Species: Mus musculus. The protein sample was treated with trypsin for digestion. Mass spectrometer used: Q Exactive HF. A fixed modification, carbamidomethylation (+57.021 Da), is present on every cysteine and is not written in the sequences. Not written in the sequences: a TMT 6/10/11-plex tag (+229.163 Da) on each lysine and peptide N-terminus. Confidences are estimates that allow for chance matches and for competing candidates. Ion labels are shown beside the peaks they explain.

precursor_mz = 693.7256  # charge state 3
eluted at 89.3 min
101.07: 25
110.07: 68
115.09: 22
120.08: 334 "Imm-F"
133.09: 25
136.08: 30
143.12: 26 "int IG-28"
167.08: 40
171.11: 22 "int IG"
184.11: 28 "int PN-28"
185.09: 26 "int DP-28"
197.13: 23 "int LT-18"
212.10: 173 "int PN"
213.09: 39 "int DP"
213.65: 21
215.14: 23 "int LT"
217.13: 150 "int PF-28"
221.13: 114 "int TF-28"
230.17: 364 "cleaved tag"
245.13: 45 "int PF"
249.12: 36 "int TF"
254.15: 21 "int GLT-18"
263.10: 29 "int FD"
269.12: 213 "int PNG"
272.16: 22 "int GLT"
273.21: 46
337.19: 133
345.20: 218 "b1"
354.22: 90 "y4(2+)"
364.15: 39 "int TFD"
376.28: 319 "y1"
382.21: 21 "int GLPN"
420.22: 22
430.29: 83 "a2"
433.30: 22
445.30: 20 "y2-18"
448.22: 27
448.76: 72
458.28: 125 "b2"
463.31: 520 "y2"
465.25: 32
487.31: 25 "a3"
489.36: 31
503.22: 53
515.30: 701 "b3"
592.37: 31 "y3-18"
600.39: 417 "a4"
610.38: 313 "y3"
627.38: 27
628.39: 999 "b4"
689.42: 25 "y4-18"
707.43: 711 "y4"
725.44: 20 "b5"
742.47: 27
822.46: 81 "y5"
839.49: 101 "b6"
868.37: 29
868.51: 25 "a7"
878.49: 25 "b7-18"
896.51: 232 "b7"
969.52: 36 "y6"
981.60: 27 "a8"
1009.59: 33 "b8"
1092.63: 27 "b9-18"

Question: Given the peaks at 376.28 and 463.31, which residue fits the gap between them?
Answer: The residue mass of serine (S) is 87.03, which matches the gap of 87.03.

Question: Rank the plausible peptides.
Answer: DIGLPNGLTFDPFSK
Est. probability: 0.99
Other candidates: -

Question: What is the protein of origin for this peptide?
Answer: Nidogen-2 (Nid2, O88322), residues 1300 to 1314; the same sequence is also encoded elsewhere (other genes: 1).